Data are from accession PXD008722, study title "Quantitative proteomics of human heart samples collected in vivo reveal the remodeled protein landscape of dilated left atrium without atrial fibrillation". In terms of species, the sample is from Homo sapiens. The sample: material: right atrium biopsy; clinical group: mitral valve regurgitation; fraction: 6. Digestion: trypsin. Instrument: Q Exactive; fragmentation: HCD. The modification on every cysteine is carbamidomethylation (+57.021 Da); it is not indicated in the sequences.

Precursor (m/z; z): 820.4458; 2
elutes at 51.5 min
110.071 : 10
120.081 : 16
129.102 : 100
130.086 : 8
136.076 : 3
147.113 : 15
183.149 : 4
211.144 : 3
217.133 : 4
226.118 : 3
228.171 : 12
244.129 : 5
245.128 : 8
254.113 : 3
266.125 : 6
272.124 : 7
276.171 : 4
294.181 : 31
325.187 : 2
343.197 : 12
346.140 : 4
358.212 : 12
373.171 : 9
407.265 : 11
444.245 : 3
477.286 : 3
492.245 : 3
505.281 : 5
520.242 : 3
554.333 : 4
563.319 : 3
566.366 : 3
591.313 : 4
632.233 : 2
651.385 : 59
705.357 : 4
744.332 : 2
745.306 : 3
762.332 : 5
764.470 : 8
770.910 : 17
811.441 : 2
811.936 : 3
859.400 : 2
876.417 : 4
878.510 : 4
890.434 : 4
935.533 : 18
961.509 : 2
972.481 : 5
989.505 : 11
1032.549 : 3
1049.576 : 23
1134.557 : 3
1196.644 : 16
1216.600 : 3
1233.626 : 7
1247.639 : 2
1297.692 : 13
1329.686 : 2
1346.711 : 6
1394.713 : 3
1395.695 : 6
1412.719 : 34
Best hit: VKDTFNGNLPFLFK, confident, 99%
Formula: C79H118N18O20 | Calculated mass: 1638.8770 Da | Mass error: +0.0 ppm | Bonds covered: 13 of 13 | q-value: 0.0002 | Source protein: Mannose-6-phosphate isomerase (MPI, P34949) | Organism: Homo sapiens | Measured neutral mass: 1638.877 Da | Stretches of unproven order: none
What each peak is:
110.071 : 10 unknown
120.081 : 16 Imm-F
129.102 : 100 y1-H2O
130.086 : 8 y1-NH3
136.076 : 3 unknown
147.113 : 15 y1
183.149 : 4 unknown
211.144 : 3 b2-NH3
217.133 : 4 int. PF-CO
226.118 : 3 unknown
228.171 : 12 b2
244.129 : 5 int. KD
245.128 : 8 int. PF
254.113 : 3 unknown
266.125 : 6 unknown
272.124 : 7 unknown
276.171 : 4 y2-H2O
294.181 : 31 y2
325.187 : 2 b3-H2O
343.197 : 12 b3
346.140 : 4 unknown
358.212 : 12 int. LPF
373.171 : 9 unknown
407.265 : 11 y3
444.245 : 3 b4
477.286 : 3 unknown
492.245 : 3 int. KDTF
505.281 : 5 int. PFLF
520.242 : 3 unknown
554.333 : 4 y4
563.319 : 3 a5
566.366 : 3 unknown
591.313 : 4 b5
632.233 : 2 unknown
651.385 : 59 y5
705.357 : 4 b6
744.332 : 2 unknown
745.306 : 3 unknown
762.332 : 5 unknown
764.470 : 8 y6
770.910 : 17 y13++
811.441 : 2 p-H2O++
811.936 : 3 p-NH3++
859.400 : 2 b8-NH3
876.417 : 4 b8
878.510 : 4 y7
890.434 : 4 unknown
935.533 : 18 y8
961.509 : 2 a9
972.481 : 5 b9-NH3
989.505 : 11 b9
1032.549 : 3 y9-NH3
1049.576 : 23 y9
1134.557 : 3 unknown
1196.644 : 16 y10
1216.600 : 3 b11-NH3
1233.626 : 7 b11
1247.639 : 2 unknown
1297.692 : 13 y11
1329.686 : 2 b12-NH3
1346.711 : 6 b12
1394.713 : 3 y12-H2O
1395.695 : 6 y12-NH3
1412.719 : 34 y12